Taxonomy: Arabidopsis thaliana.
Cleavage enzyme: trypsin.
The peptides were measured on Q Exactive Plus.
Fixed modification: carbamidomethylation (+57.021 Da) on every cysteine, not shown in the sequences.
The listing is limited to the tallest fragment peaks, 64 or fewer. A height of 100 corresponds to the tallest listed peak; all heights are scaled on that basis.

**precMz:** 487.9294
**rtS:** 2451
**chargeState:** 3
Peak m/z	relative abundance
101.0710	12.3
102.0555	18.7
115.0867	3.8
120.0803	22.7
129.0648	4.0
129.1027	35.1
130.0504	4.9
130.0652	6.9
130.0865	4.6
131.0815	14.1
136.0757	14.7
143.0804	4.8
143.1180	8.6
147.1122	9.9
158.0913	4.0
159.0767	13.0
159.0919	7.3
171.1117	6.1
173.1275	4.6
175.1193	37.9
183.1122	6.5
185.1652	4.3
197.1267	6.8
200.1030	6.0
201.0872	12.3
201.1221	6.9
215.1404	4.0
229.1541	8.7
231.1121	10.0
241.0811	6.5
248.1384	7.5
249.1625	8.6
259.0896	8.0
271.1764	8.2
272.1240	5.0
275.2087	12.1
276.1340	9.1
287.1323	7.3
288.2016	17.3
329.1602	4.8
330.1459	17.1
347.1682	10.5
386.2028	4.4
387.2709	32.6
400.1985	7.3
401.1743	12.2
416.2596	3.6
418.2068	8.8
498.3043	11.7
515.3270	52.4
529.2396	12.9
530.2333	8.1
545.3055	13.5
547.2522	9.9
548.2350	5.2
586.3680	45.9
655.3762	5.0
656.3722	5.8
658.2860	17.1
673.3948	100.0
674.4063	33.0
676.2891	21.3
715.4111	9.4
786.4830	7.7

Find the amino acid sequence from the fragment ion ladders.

Precursor m/z 487.9294 at 3+ works out to 1460.766 Da neutral mass.

Stepping through the y ions from the C-terminus, beginning from water plus a proton (19.018):
y1 175.1193: +156.1015 = R
y2 288.2016: +113.0823 = L/I
y3 387.2709: +99.0693 = V
y4 515.3270: +128.0561 = Q
y5 586.3680: +71.0410 = A
y6 673.3948: +87.0268 = S
y7 786.4830: +113.0882 = L/I
Between the last y ion and the whole peptide (MH+): 675.29 = a stretch that the mass alone does not identify

b ions read from the N-terminal end; the starting point is a proton (1.007):
b2 276.1340: +275.1267 = maybe F + Q, or K + M(+15.99); order not shown
b3 347.1682: +71.0342 = A
b4 418.2068: +71.0386 = A
b5 547.2522: +129.0454 = E
b6 676.2891: +129.0369 = E

These steps get as far as <275.1267>AAEELSAQVLR, leaving the gaps open. Leu and Ile weigh the same, so both are written L.

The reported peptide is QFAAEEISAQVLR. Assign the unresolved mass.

QF weighs 275.127, for the gap of 275.1267.
Calculated mass 1460.762 Da; observed 1460.766 Da.

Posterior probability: 99%
Ion assignments: 175.1193: y1+ +R, 288.2016: y2+ +L, 387.2709: y3+ +V, 515.3270: y4+ +Q, 586.3680: y5+ +A, 673.3948: y6+ +S, 786.4830: y7+ +I, 276.1340: b2+ +QF, 347.1682: b3+ +A, 418.2068: b4+ +A, 547.2522: b5+ +E, 676.2891: b6+ +E, 158.0913: y1-NH3+, 271.1764: y2-NH3+, 498.3043: y4-NH3+, 655.3762: y6-H2O+, 656.3722: y6-NH3+, 329.1602: b3-H2O+, 330.1459: b3-NH3+, 400.1985: b4-H2O+, 401.1743: b4-NH3+, 529.2396: b5-H2O+, 530.2333: b5-NH3+, 658.2860: b6-H2O+, 101.0710: a1+, 248.1384: a2+, 115.0867: internal AA-CO, 131.0815: internal SA-CO, 143.0804: internal AA, 159.0767: internal SA, 173.1275: internal IS-CO, 183.1122: internal IS-H2O, 200.1030: internal AQ, 201.0872: internal AE, 201.1221: internal IS, 241.0811: internal EE-H2O, 259.0896: internal EE, 272.1240: internal AAE, 287.1323: internal SAQ, 386.2028: internal SAQV, 102.0555: imm E, 120.0803: imm F